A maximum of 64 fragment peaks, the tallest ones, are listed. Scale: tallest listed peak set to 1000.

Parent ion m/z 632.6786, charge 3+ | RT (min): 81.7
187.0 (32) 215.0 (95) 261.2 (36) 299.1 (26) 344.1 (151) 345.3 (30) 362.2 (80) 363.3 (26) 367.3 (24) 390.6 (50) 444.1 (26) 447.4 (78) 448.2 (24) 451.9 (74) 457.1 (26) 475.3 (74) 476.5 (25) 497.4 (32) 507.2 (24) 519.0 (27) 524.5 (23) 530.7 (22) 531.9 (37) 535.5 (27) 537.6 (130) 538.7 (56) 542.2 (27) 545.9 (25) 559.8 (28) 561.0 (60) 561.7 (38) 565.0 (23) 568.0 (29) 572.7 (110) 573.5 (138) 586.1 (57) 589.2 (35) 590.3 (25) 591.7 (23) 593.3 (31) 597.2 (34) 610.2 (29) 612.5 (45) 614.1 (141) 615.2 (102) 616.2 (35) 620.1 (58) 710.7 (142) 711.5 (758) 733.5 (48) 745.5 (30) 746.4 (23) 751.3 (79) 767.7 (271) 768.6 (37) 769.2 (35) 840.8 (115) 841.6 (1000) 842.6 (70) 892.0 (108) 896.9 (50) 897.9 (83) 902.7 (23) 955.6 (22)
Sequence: LTFLYLANDVIQN(+0.98)SKR
Assignment confidence: low
Could also be: LTFLYLANDVIQ(+0.98)NSKR (very low); LTFLYLAN(+0.98)DVIQNSKR (very low)
The doubt is over which residue is modified.
Precursor neutral mass: 1895.014 Da
Fragment annotation, assuming the first:
  537.6 y9++
  573.5 y10++
  711.5 y12++
  767.7 y13++
  841.6 y14++
  892.0 y15++
  215.0 b2
  362.2 b3
  475.3 b4
  751.3 b6
  344.1 b3-H2O
  733.5 b6-H2O
  363.3 b3 isotope
  476.5 b4 isotope

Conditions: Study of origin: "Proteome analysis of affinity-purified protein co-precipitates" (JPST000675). Organism(s): Homo sapiens. Conditions of this sample: strain: HEK293T; material: nucleosome/chromatin fraction; extract: affinity purification. Proteolytic enzyme: trypsin. Fragment m/z values are accurate only to about 0.5.